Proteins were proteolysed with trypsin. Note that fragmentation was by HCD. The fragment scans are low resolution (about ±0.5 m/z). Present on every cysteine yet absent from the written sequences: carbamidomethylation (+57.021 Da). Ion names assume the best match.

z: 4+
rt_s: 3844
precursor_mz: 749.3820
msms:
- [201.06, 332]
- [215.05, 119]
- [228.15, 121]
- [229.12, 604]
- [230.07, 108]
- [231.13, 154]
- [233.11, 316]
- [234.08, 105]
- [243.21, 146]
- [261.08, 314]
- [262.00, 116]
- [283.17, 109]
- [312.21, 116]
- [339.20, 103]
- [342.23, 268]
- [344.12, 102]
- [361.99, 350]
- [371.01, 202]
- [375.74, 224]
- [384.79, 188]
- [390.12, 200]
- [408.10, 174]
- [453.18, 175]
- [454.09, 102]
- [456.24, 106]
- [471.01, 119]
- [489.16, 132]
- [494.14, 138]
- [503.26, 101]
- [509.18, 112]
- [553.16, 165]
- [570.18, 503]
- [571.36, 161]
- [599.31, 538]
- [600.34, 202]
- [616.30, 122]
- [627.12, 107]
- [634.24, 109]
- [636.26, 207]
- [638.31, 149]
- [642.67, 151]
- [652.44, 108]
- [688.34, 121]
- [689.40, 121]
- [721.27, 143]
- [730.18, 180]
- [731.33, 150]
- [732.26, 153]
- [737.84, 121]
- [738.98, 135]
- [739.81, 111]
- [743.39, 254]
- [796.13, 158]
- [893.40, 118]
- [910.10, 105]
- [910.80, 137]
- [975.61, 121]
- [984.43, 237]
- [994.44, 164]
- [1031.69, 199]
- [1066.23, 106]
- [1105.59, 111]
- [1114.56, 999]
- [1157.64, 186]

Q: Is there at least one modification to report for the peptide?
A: None.

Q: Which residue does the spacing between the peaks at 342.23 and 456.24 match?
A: Spacing 114.01 -> asparagine (N), residue mass 114.04.

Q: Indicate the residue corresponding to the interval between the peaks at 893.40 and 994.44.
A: The gap comes to 101.04. The residue that fits is threonine (T), residue mass 101.05.

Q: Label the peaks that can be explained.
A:
201.06,a2
229.12,b2
342.23,b3
456.24,b4
553.16,b5-NH3
570.18,b5
571.36,b5+i
599.31,y5
600.34,y5+i
688.34,y11^2
738.98,y12^2
893.40,y7
984.43,y16^2
994.44,y8
1157.64,y9

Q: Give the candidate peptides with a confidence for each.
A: VELNNPTPYFTELTAFYTYMPINKK
Confidence: high, 98%

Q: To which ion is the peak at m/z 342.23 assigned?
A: m/z 342.23 is due to b3, that is, the first 3 residues (VEL), charge 1+.

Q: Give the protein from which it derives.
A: Oligopeptide ABC transporter periplasmic oligopeptide-binding protein OppA (oppA, A0A165B611), residues 172 to 196.